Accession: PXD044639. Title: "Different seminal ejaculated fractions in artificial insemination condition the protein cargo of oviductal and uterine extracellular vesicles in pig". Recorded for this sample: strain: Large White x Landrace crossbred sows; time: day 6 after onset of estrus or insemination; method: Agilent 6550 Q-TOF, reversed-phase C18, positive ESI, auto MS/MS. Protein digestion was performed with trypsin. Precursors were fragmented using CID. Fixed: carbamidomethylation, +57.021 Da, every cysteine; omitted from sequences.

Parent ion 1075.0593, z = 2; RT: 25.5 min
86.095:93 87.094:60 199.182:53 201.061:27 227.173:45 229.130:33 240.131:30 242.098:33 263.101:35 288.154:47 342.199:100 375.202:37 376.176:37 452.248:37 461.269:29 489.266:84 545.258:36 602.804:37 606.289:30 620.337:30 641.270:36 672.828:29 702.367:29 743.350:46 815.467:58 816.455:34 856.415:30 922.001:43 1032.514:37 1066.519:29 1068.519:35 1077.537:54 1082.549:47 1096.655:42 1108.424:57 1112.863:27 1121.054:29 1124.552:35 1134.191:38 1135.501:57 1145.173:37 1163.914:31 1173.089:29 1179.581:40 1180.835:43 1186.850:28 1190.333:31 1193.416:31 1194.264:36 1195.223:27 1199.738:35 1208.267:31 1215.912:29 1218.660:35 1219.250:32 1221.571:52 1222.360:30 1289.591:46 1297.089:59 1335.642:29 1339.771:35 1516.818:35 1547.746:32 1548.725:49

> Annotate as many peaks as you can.
86.095: Imm-L/I; 199.182: a2; 227.173: b2; 342.199: b3; 375.202: int(FIN); 489.266: b4; 606.289: y5; 743.350: y6; 815.467: b7; 856.415: y7; 1066.519: precursor-NH3^2; 1221.571: y10; 1547.746: y13

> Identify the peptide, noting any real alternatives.
LLDFINVLSYDLHGSWEK (confident)

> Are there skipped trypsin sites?
There are none.

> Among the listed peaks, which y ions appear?
y5, y6, y7, y10 and y13.

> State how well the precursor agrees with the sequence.
+6.9 ppm, based on a calculated m/z of 1075.0519.

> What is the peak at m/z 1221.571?
mz=1221.571; ion=y10; description=the last 10 residues (SYDLHGSWEK), charge 1+